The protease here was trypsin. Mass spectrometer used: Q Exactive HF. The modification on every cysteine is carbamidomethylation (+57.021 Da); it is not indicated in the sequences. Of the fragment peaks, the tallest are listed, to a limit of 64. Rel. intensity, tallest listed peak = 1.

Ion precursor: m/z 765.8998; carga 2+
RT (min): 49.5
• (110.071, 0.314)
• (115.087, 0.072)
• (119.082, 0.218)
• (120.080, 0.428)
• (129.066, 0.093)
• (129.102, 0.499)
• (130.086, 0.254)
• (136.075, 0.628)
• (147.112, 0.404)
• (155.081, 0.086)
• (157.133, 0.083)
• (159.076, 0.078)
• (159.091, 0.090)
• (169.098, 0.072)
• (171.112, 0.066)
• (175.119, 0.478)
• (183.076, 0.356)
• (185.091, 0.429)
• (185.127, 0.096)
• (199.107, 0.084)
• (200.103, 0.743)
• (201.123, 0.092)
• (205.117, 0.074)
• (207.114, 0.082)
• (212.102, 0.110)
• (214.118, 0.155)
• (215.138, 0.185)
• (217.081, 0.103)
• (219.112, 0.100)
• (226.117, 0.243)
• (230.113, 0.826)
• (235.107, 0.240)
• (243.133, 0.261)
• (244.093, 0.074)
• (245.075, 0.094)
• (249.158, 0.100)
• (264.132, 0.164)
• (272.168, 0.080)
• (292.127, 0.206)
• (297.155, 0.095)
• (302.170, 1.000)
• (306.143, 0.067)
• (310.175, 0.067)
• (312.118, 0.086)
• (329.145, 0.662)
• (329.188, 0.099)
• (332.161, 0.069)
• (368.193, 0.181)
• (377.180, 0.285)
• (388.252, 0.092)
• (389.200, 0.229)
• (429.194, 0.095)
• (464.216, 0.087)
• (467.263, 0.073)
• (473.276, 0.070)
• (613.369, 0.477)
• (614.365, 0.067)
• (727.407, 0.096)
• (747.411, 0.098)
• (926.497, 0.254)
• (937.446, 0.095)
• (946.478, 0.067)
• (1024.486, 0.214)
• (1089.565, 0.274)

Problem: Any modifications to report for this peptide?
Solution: Modifications to report: none.

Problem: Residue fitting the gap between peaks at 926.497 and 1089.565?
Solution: The gap equals 163.068 and corresponds to tyrosine (Y), which has a residue mass of 163.063.

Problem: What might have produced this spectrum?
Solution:
- AQELYAQNPQAAVK (confidence 0.99)

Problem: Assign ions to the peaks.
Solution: y1-H2O at 129.102, y1-NH3 at 130.086, imm. Y at 136.075, y1 at 147.112, b2-NH3 at 183.076, b2 at 200.103, internal PQA at 297.155, b3-NH3 at 312.118, b3 at 329.145, internal PQAA at 368.193, y4 at 388.252, y6 at 613.369, y7 at 727.407, y9 at 926.497, y10 at 1089.565

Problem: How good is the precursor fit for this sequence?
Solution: The error is +0.8 ppm relative to the theoretical m/z of 765.8992.